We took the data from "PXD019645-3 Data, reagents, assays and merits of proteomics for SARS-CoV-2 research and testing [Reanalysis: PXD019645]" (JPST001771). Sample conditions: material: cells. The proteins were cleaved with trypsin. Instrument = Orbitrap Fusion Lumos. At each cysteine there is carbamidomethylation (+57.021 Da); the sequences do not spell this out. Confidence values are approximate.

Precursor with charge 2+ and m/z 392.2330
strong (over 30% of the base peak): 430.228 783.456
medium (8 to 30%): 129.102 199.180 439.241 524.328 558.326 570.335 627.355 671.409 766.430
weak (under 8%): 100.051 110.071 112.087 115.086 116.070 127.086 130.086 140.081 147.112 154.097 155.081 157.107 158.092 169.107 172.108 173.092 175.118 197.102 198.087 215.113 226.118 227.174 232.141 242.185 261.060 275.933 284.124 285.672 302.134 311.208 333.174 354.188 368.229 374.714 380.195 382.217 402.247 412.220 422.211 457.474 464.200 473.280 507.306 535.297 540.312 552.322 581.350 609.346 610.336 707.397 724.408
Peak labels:
175.12,y1
232.14,y2
402.25,y4
473.28,y5
570.34,y6
285.67,y6(2+)
627.36,y7
382.22,b4
439.24,b5
552.32,b6
609.35,b7
157.11,y1-H2O
158.09,y1-NH3
215.11,y2-NH3
610.34,y7-NH3
197.10,b2-NH3
422.21,b5-NH3
535.30,b6-NH3
524.33,a6
581.35,a7
783.46,parent
226.12,int(GPA)
112.09,imm. R-NH3
ID: RGPAGIGR (99%)
Molecular formula: C32H58N14O9 | Calculated mass: 782.4511 Da | Precursor error: +0.4 ppm | Share of listed intensity explained: 56% | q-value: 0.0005 | Neutral mass: 782.451 Da | Stretches of unproven order: none